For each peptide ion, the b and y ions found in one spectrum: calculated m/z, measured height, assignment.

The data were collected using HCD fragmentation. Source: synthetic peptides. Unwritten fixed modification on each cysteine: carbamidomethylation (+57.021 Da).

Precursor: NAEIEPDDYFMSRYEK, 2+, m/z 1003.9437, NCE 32
BEGIN PEAKS
(147.113,6%) (y1)
(186.087,97%) (b2)
(276.155,5%) (y2)
(315.130,94%) (b3)
(428.214,19%) (b4)
(439.219,3%) (y3)
(557.257,6%) (b5)
(682.352,10%) (y5)
(725.819,29%) (y11^2)
(813.392,10%) (y6)
(960.461,17%) (y7)
(1123.524,31%) (y8)
(1238.551,21%) (y9)
(1353.578,7%) (y10)
(1450.631,100%) (y11)
(1579.673,21%) (y12)
(1692.757,7%) (y13)
END PEAKS

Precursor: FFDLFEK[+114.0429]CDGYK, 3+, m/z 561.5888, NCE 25
BEGIN PEAKS
(147.113,6%) (y1)
(295.144,20%) (b2)
(310.176,2%) (y2)
(367.198,10%) (y3)
(410.171,17%) (b3)
(442.700,13%) (y6^2)
(482.225,5%) (y4)
(507.221,8%) (y7^2)
(521.256,2%) (b7^2)
(523.255,8%) (b4)
(580.756,43%) (y8^2)
(637.298,16%) (y9^2)
(642.255,23%) (y5)
(670.324,2%) (b5)
(694.811,100%) (y10^2)
(768.345,59%) (y11^2)
(799.366,3%) (b6)
(884.393,16%) (y6)
(1013.436,14%) (y7)
(1160.504,8%) (y8)
END PEAKS

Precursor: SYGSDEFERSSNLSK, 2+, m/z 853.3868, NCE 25
BEGIN PEAKS
(147.113,38%) (y1)
(234.145,87%) (y2)
(251.103,25%) (b2)
(308.124,7%) (b3)
(347.229,24%) (y3)
(395.156,9%) (b4)
(461.272,11%) (y4)
(510.183,16%) (b5)
(598.799,47%) (y10^2)
(635.336,11%) (y6)
(639.226,7%) (b6)
(656.312,7%) (y11^2)
(680.276,22%) (b12^2)
(699.828,24%) (y12^2)
(728.339,100%) (y13^2)
(736.818,29%) (b13^2)
(780.334,18%) (b14^2)
(791.437,31%) (y7)
(809.871,20%) (y14^2)
(915.337,7%) (b8)
(920.480,15%) (y8)
(1067.548,27%) (y9)
(1071.438,13%) (b9)
(1196.591,27%) (y10)
(1245.502,9%) (b11)
(1311.618,13%) (y11)
(1359.545,25%) (b12)
(1455.671,33%) (y13)
(1472.629,71%) (b13)
(1559.661,38%) (b14)
END PEAKS

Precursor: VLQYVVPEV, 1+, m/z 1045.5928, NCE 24
BEGIN PEAKS
(341.218,8%) (b3)
(344.182,12%) (y3)
(443.250,10%) (y4)
(504.282,13%) (b4)
(603.350,63%) (b5)
(702.419,100%) (b6)
(705.382,2%) (y6)
(799.471,2%) (b7)
(928.514,3%) (b8)
END PEAKS

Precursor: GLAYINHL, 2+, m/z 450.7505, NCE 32
BEGIN PEAKS
(171.113,100%) (b2)
(242.150,30%) (b3)
(269.161,90%) (y2)
(330.179,4%) (y5^2)
(383.204,67%) (y3)
(385.203,2%) (b7^2)
(405.213,3%) (b4)
(496.288,51%) (y4)
(659.351,46%) (y5)
(730.388,60%) (y6)
END PEAKS

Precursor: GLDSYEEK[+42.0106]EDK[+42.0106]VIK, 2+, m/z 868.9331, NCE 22
BEGIN PEAKS
(147.113,60%) (y1)
(171.113,4%) (b2)
(260.197,44%) (y2)
(286.140,9%) (b3)
(359.265,27%) (y3)
(373.172,20%) (b4)
(529.371,11%) (y4)
(536.235,10%) (b5)
(644.398,22%) (y5)
(665.278,27%) (b6)
(682.851,8%) (y10^2)
(726.367,21%) (y11^2)
(773.440,57%) (y6)
(783.880,23%) (y12^2)
(794.320,21%) (b7)
(840.422,27%) (y13^2)
(943.546,65%) (y7)
(964.426,21%) (b8)
(1072.589,78%) (y8)
(1093.468,8%) (b9)
(1201.631,100%) (y9)
(1208.495,8%) (b10)
(1364.694,25%) (y10)
(1378.601,9%) (b11)
(1451.726,14%) (y11)
(1477.669,25%) (b12)
(1590.753,36%) (b13)
END PEAKS

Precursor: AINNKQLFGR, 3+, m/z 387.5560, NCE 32
BEGIN PEAKS
(175.119,52%) (y1)
(185.128,15%) (b2)
(232.140,41%) (y2)
(299.171,2%) (b3)
(374.727,11%) (y6^2)
(379.209,87%) (y3)
(413.214,1%) (b4)
(431.748,7%) (y7^2)
(488.770,17%) (y8^2)
(492.293,100%) (y4)
(541.309,2%) (b5)
(545.312,3%) (y9^2)
(620.352,86%) (y5)
(669.368,10%) (b6)
(748.446,32%) (y6)
(862.489,6%) (y7)
(976.532,2%) (y8)
END PEAKS

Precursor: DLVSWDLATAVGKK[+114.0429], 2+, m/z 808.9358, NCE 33
BEGIN PEAKS
(229.118,100%) (b2)
(261.156,28%) (y1)
(328.187,37%) (b3)
(389.251,23%) (y2)
(415.219,19%) (b4)
(446.272,93%) (y3)
(545.341,42%) (y4)
(601.298,4%) (b5)
(616.378,32%) (y5)
(645.346,2%) (y11^2)
(694.880,2%) (y12^2)
(716.325,7%) (b6)
(717.425,53%) (y6)
(788.462,56%) (y7)
(829.409,3%) (b7)
(900.446,3%) (b8)
(901.547,32%) (y8)
(1016.573,52%) (y9)
(1202.653,29%) (y10)
(1289.685,54%) (y11)
(1388.753,6%) (y12)
END PEAKS

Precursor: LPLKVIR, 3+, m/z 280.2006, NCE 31
BEGIN PEAKS
(175.119,59%) (y1)
(211.144,11%) (b2)
(258.187,7%) (y4^2)
(288.203,27%) (y2)
(387.271,66%) (y3)
(515.366,100%) (y4)
(628.450,69%) (y5)
END PEAKS

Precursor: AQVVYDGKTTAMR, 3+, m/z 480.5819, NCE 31
BEGIN PEAKS
(175.119,12%) (y1)
(200.103,100%) (b2)
(299.171,16%) (b3)
(306.159,3%) (y2)
(354.197,3%) (y6^2)
(377.197,7%) (y3)
(382.708,31%) (y7^2)
(398.240,1%) (b4)
(440.221,32%) (y8^2)
(478.244,19%) (y4)
(521.753,98%) (y9^2)
(571.287,70%) (y10^2)
(579.292,49%) (y5)
(620.821,62%) (y11^2)
(676.330,28%) (b6)
(684.851,1%) (y12^2)
(707.387,5%) (y6)
(764.408,31%) (y7)
(879.435,30%) (y8)
(1042.499,32%) (y9)
(1141.567,2%) (y10)
END PEAKS

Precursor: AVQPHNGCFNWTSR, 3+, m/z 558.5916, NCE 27
BEGIN PEAKS
(171.113,31%) (b2)
(175.119,5%) (y1)
(262.151,6%) (y2)
(275.143,2%) (y4^2)
(299.171,14%) (b3)
(332.164,1%) (y5^2)
(363.199,30%) (y3)
(549.278,38%) (y4)
(563.248,1%) (b10^2)
(639.775,55%) (y10^2)
(656.288,1%) (b11^2)
(663.321,26%) (y5)
(688.302,100%) (y11^2)
(752.331,20%) (y12^2)
(801.865,1%) (y13^2)
(810.389,11%) (y6)
(864.378,7%) (b8)
(1011.447,5%) (b9)
(1027.441,8%) (y8)
(1125.489,6%) (b10)
(1141.484,15%) (y9)
(1278.543,3%) (y10)
END PEAKS